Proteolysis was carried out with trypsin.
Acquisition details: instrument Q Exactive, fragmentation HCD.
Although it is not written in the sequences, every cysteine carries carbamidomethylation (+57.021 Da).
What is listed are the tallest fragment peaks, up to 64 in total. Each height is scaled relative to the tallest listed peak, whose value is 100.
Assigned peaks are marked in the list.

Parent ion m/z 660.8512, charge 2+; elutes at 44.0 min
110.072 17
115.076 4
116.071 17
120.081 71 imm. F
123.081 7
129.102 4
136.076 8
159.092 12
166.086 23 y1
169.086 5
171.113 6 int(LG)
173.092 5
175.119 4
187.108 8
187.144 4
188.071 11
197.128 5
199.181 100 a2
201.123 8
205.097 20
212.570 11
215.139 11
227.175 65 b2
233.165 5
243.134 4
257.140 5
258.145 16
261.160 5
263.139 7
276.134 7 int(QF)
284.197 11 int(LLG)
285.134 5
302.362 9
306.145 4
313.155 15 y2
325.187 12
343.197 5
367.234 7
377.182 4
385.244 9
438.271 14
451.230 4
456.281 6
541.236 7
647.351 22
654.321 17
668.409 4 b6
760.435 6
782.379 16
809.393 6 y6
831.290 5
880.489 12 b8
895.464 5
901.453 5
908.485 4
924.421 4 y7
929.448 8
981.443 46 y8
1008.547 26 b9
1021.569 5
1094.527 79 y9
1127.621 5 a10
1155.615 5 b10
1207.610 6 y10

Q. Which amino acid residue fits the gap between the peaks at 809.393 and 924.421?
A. The gap amounts to 115.028; the matching residue is aspartate (D) at residue mass 115.027.

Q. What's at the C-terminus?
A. Phenylalanine (F).

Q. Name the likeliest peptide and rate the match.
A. LLLGDRPDQFF, 99%

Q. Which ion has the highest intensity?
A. The signal at m/z 199.181 is annotated a2: the first 2 residues (LL), charge 1+, minus CO.